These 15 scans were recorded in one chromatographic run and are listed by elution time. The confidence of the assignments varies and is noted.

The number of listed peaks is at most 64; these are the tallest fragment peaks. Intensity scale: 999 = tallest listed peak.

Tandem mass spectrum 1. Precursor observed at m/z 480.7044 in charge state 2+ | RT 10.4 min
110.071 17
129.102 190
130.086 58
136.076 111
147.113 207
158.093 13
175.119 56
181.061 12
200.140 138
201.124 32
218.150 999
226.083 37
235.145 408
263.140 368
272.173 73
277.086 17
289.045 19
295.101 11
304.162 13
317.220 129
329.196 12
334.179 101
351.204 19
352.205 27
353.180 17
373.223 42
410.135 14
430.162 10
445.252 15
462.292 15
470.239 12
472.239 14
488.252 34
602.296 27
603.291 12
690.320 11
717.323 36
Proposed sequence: ENDNDTPR (fairly high)
Peaks accounted for:
  272.173 y2+
  175.119 y1+
  373.223 y3+
  226.083 b2-H2O+
  717.323 y6+
  488.252 y4+
  602.296 y5+
  158.093 y1-NH3+
  470.239 y4-H2O+

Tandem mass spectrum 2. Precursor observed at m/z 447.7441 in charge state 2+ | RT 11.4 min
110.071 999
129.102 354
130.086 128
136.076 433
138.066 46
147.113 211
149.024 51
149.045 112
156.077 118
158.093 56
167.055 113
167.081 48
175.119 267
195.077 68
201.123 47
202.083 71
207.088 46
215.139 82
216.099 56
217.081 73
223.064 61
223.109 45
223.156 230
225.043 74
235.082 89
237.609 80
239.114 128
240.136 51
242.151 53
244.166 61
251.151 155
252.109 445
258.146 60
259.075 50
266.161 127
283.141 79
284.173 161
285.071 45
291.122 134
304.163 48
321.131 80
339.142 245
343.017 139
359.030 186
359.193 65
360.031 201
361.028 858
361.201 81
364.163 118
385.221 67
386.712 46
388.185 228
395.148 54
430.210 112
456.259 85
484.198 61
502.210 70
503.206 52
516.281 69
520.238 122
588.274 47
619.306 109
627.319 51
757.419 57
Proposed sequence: HLQSNPAK (high)
Peaks accounted for:
  110.071 immonium H
  129.102 y1-H2O+
  223.156 a2+
  147.113 y1+
  251.151 b2+
  130.086 y1-NH3+
  361.201 b3-H2O+
  283.141 internal NPA
  516.281 y5+
  757.419 y7+
  627.319 y6-NH3+
  201.123 y2-NH3+

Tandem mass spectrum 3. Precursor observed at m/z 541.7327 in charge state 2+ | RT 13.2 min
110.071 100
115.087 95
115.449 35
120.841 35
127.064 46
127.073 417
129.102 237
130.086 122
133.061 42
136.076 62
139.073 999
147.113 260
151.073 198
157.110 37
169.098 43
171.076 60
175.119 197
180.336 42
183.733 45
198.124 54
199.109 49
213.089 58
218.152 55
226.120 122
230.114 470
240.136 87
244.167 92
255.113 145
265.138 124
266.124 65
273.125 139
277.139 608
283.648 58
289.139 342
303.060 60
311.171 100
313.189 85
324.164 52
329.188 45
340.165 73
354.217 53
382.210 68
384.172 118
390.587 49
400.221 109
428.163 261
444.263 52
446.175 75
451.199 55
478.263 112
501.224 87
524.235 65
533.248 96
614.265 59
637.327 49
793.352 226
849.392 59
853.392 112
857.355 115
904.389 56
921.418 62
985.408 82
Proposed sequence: PQNEYM[+15.9949]ER (fairly high)
Peaks accounted for:
  793.352 y6-CH4SO+
  175.119 y1+
  226.120 b2+
  857.355 y6+
  985.408 y7+
  340.165 b3+
  136.076 immonium Y
  614.265 y4+
  451.199 y3+
  198.124 a2+
  157.110 y1-H2O+

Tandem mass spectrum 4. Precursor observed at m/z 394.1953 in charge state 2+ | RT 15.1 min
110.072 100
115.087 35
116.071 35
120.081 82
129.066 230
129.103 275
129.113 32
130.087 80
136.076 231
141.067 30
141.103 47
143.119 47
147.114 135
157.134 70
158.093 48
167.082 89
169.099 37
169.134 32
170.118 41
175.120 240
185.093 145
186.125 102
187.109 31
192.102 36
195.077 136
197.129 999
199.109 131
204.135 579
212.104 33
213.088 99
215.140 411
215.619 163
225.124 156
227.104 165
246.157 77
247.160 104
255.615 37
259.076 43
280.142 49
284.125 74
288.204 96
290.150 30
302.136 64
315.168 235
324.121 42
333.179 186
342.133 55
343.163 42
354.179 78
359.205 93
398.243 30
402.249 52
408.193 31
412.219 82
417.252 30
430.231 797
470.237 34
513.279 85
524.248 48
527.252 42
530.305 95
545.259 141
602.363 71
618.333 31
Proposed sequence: EIDPEGK (high)
Peaks accounted for:
  430.231 y4+
  204.135 y2+
  215.140 a2+
  129.103 y1-H2O+
  315.168 y3-H2O+
  333.179 y3+
  215.619 y4++
  225.124 b2-H2O+
  545.259 y5+
  147.114 y1+
  186.125 y2-H2O+
  412.219 y4-H2O+
  130.087 y1-NH3+
  284.125 internal PEG
  342.133 internal DPE
  527.252 y5-H2O+
  324.121 internal DPE-H2O
  187.109 y2-NH3+

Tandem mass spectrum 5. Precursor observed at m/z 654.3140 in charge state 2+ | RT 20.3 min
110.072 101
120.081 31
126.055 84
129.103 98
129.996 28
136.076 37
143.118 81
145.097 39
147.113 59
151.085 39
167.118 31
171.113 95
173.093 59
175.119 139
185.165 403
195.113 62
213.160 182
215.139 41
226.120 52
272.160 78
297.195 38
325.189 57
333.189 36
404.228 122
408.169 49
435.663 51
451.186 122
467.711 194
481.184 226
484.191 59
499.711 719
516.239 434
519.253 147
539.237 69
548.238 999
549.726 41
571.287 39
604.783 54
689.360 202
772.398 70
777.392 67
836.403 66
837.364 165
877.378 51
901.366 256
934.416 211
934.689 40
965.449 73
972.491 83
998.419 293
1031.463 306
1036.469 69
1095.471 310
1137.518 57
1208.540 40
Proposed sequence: VATAEM[+15.9949]GLDAGTR (high)
Peaks accounted for:
  689.360 y7+
  519.253 y5+
  175.119 y1+
  404.228 y4+
  171.113 b2+
  143.118 a2+
  272.160 b3+
  965.449 y9+
  772.398 y8-CH4SO+
  1036.469 y10+
  836.403 y8+
  1137.518 y11+
  325.189 b4-H2O+
  604.783 y12++
  1208.540 y12+
  333.189 y3+

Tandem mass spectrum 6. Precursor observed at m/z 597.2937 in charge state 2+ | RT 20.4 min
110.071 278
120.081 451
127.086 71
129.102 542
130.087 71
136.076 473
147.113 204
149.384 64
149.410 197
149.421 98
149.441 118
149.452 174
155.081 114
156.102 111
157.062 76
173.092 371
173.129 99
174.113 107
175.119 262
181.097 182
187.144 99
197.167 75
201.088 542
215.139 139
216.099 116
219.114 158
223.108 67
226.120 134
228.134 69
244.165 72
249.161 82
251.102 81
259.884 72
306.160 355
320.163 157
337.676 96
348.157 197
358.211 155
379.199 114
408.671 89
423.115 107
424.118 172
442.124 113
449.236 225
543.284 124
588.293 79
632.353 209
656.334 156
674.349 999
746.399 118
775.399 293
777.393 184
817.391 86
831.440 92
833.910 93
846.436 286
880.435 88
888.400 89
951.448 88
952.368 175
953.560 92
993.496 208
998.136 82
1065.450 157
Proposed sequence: AEFATPQTGSGK (high)
Peaks accounted for:
  674.349 y7+
  201.088 b2+
  129.102 y1-H2O+
  120.081 immonium F
  173.092 a2+
  775.399 y8+
  846.436 y9+
  449.236 y5+
  993.496 y10+
  147.113 y1+
  348.157 b3+
  320.163 a3+
  656.334 y7-H2O+
  379.199 y8-H2O++
  337.676 y7++
  588.293 prec-H2O++
  130.087 y1-NH3+

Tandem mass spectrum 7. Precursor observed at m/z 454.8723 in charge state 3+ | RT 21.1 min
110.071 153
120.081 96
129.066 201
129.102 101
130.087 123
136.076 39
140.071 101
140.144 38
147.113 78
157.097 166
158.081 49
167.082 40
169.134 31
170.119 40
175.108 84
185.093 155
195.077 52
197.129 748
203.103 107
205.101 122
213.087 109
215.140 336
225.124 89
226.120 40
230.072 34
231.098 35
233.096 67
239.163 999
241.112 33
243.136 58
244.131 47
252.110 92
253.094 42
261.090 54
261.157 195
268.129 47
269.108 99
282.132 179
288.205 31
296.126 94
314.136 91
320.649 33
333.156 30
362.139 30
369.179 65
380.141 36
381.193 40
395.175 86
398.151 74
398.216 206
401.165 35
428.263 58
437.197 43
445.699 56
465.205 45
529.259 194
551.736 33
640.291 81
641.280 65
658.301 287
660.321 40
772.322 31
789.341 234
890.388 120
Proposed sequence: EIETTMEMHNK (high)
Peaks accounted for:
  215.140 a2+
  658.301 y5+
  789.341 y6+
  398.216 y3+
  261.157 y2+
  529.259 y4+
  110.071 immonium H
  130.087 y1-NH3+
  890.388 y7+
  129.102 y1-H2O+
  225.124 b2-H2O+
  395.175 y6++
  640.291 y5-H2O+
  147.113 y1+
  398.151 internal EMH
  641.280 y5-NH3+
  243.136 b2+
  445.699 y7++
  244.131 y2-NH3+
  381.193 y3-NH3+
  380.141 internal EMH-H2O
  320.649 y5-H2O++
  551.736 b9++
  772.322 y6-NH3+
  362.139 internal TME

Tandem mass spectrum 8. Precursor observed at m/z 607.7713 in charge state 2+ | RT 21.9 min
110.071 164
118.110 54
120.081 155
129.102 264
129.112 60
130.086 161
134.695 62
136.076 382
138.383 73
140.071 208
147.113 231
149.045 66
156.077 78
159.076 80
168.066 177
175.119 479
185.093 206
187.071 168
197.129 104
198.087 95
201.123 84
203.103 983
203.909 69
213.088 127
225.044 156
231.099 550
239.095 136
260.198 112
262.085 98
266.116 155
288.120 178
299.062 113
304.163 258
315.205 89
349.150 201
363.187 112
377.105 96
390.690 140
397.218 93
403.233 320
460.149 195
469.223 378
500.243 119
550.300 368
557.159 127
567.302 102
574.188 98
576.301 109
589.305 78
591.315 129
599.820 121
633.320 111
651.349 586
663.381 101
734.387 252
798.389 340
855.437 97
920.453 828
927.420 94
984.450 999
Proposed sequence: TEGEM[+15.9949]TFVER (high)
Peaks accounted for:
  984.450 y8+
  203.103 a2+
  920.453 y8-CH4SO+
  651.349 y5+
  231.099 b2+
  175.119 y1+
  550.300 y4+
  798.389 y6+
  403.233 y3+
  304.163 y2+
  734.387 y6-CH4SO+
  288.120 b3+
  187.071 internal EG
  120.081 immonium F
  390.690 y6-H2O++
  213.088 b2-H2O+
  927.420 y7+
  159.076 internal EG-CO

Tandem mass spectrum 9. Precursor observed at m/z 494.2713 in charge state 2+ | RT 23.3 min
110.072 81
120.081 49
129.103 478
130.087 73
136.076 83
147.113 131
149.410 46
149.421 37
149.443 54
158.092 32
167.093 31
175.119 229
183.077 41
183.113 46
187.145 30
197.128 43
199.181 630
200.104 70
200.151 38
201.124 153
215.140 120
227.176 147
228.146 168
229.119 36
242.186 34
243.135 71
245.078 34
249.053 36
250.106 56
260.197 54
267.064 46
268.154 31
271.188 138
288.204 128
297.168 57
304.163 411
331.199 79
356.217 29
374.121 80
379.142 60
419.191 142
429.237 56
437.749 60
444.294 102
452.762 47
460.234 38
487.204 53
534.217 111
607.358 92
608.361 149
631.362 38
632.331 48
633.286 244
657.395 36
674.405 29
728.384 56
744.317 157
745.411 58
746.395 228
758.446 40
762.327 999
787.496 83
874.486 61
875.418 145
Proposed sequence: ELLATEPSK (fairly high)
Peaks accounted for:
  129.103 y1-H2O+
  147.113 y1+
  215.140 a2+
  331.199 y3+
  130.087 y1-NH3+
  243.135 b2+
  745.411 y7+
  728.384 y7-NH3+
  632.331 y6+
  356.217 b3+

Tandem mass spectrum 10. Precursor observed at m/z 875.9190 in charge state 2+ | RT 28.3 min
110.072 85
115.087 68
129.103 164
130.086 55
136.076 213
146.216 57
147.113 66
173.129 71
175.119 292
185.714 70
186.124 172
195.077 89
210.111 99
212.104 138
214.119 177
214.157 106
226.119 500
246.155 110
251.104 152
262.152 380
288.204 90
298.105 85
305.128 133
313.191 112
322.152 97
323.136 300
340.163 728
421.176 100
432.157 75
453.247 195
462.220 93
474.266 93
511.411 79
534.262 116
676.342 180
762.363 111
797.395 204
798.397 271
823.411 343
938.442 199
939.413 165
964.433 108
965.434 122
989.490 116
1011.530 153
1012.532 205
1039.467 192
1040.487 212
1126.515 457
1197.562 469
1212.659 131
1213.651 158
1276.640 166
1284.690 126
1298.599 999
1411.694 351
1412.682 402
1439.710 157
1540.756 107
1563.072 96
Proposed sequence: NPQITASTDFAASANSR (high)
Peaks accounted for:
  1298.599 y13+
  340.163 b3+
  226.119 internal PQ
  1197.562 y12+
  1126.515 y11+
  262.152 y2+
  1411.694 y14+
  823.411 y8+
  323.136 b3-NH3+
  175.119 y1+
  938.442 y9+
  453.247 b4+
  676.342 y7+
  212.104 b2+
  534.262 y5+
  322.152 b3-H2O+
  195.077 b2-NH3+

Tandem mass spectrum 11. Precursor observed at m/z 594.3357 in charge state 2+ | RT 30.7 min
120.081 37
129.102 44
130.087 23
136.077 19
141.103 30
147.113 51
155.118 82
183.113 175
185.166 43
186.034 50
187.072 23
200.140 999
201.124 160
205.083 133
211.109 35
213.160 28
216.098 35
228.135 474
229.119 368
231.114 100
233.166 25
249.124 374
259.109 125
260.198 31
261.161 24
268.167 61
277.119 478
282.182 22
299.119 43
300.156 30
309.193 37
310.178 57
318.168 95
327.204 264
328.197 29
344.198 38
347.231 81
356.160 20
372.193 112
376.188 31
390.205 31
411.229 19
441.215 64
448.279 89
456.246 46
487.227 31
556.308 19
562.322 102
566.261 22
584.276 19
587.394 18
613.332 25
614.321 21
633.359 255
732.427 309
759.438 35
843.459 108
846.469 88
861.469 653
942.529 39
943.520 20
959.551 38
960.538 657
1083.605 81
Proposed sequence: NLVEVANTSLK (high)
Peaks accounted for:
  200.140 a2+
  960.538 y9+
  861.469 y8+
  228.135 b2+
  229.119 internal VE
  732.427 y7+
  327.204 b3+
  633.359 y6+
  183.113 internal SL-H2O
  201.124 internal SL
  843.459 y8-H2O+
  562.322 y5+
  448.279 y4+
  347.231 y3+
  310.178 b3-NH3+
  147.113 y1+
  456.246 b4+
  129.102 y1-H2O+
  185.166 internal LV-CO
  942.529 y9-H2O+
  309.193 b3-H2O+
  216.098 internal NT
  211.109 b2-NH3+
  260.198 y2+
  300.156 internal EVA
  213.160 internal LV
  130.087 y1-NH3+
  943.520 y9-NH3+
Looks chimeric with: QVLSGDTVVIR, 2+, precursor 593.84. Ions: y5+ 587.394, y7+ 759.438, y8+ 846.469, y9+ 959.551

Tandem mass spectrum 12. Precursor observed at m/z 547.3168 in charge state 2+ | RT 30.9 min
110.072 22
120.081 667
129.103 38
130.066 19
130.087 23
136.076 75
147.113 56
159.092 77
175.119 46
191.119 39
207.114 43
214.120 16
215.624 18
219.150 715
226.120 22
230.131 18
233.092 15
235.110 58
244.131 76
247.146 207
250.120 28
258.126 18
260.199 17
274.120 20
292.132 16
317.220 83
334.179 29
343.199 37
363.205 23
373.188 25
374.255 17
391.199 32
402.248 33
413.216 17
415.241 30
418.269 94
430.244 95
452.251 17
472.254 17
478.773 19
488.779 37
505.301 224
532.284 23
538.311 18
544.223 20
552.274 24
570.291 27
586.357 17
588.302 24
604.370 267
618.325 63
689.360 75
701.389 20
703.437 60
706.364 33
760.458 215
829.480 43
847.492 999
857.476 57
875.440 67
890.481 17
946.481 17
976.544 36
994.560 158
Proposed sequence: FVSGEVKSIK (medium); FVSGVEKSIK (very low)
These differ by one swap of neighbours.
Peaks accounted for, assuming the first:
  847.492 y8+
  219.150 a2+
  120.081 immonium F
  760.458 y7+
  247.146 b2+
  244.131 internal VSG
  703.437 y6+
  147.113 y1+
  829.480 y8-H2O+
  129.103 y1-H2O+
  391.199 b4+
  415.241 y8-H2O++
  334.179 b3+
  373.188 b4-H2O+
  130.087 y1-NH3+
  363.205 a4+
  226.120 internal VSG-H2O
  538.311 prec-H2O++
  260.199 y2+

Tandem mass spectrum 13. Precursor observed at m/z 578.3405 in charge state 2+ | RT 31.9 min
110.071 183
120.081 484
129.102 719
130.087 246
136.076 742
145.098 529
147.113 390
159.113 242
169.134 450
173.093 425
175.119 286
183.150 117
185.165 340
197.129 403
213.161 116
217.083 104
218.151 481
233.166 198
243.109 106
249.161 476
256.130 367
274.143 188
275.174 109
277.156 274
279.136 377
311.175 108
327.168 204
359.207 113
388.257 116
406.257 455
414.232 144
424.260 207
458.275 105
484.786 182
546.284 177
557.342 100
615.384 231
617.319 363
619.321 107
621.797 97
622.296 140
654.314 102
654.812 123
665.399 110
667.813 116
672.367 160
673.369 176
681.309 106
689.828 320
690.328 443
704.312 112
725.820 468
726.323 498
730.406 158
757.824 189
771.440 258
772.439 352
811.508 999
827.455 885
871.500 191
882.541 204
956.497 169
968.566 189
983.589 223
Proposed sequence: TATAPVNILGAK (high)
Peaks accounted for:
  811.508 y8+
  129.102 y1-H2O+
  145.098 a2+
  218.151 y2+
  406.257 y8++
  173.093 b2+
  147.113 y1+
  256.130 b3-H2O+
  130.087 y1-NH3+
  615.384 y6+
  983.589 y10+
  424.260 internal PVNI
  327.168 b4-H2O+
  882.541 y9+
  274.143 b3+
  388.257 y4+
  275.174 y3+
  311.175 internal PVN

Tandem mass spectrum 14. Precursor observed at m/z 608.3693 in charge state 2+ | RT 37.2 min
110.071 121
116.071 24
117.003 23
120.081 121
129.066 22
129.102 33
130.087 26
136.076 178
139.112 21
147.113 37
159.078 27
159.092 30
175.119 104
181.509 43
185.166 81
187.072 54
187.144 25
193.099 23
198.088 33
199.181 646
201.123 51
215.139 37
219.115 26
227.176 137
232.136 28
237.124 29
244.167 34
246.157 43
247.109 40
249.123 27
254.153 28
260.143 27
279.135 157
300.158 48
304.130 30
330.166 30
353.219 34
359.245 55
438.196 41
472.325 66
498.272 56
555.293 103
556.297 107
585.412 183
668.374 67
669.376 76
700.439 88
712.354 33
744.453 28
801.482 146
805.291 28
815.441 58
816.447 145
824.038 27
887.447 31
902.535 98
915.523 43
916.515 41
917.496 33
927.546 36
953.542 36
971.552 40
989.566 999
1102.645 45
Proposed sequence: LISTTDLLIAR (high)
Peaks accounted for:
  989.566 y9+
  199.181 a2+
  585.412 y5+
  801.482 y7+
  227.176 b2+
  175.119 y1+
  902.535 y8+
  700.439 y6+
  472.325 y4+
  359.245 y3+
  201.123 internal IS
  1102.645 y10+
  246.157 y2+
  971.552 y9-H2O+
  330.166 internal TDL
Looks chimeric with: EGLVFLGPPER, 2+, precursor 607.33. Ions: b2+ 187.072, b3+ 300.158, y4+ 498.272, y5+ 555.293, y6+ 668.374, y7+ 815.441

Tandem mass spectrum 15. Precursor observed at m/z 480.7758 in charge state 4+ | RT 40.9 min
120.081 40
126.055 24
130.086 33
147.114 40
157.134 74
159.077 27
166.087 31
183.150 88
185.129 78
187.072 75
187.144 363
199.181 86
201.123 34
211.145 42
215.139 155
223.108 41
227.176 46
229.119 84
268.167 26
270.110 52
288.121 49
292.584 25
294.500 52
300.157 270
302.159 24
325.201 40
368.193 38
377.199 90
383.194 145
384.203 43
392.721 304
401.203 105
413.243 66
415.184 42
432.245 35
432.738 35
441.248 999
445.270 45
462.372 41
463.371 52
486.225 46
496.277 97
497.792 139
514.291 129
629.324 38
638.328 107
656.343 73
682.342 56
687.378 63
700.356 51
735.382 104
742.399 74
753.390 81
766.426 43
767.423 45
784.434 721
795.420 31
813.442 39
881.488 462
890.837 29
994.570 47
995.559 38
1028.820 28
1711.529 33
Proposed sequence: TLIDALDAILPPARPTDK (high)
Peaks accounted for:
  441.248 y8++
  784.434 y7+
  881.488 y8+
  187.144 a2+
  392.721 y7++
  300.157 y5-NH3++
  215.139 b2+
  497.792 y9++
  514.291 b5+
  638.328 internal PARPTD
  496.277 b5-H2O+
  183.150 internal LP-CO
  199.181 internal LI-CO
  229.119 internal ID
  185.129 internal AL
  187.072 internal DA
  157.134 internal AL-CO
  742.399 b7+
  413.243 internal LIDA
  687.378 y6+
  294.500 y8+++
  994.570 y9+
  227.176 internal LI
  384.203 y7-NH3++
  766.426 y7-H2O+
  211.145 internal LP
  415.184 internal DALD
  147.114 y1+
  325.201 internal PAR
  813.442 b8+
  432.245 y8-H2O++
  432.738 y8-NH3++
  201.123 internal ID-CO
  130.086 y1-NH3+
  795.420 b8-H2O+
  159.077 internal DA-CO

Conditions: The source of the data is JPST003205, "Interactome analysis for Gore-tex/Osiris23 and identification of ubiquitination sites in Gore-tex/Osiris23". The sample is from Drosophila melanogaster. Sample conditions: strain: Schneider 2 (S2) cells; material: cultured cells; medium: Sf-900II serum-free medium. The enzyme used for digestion was trypsin.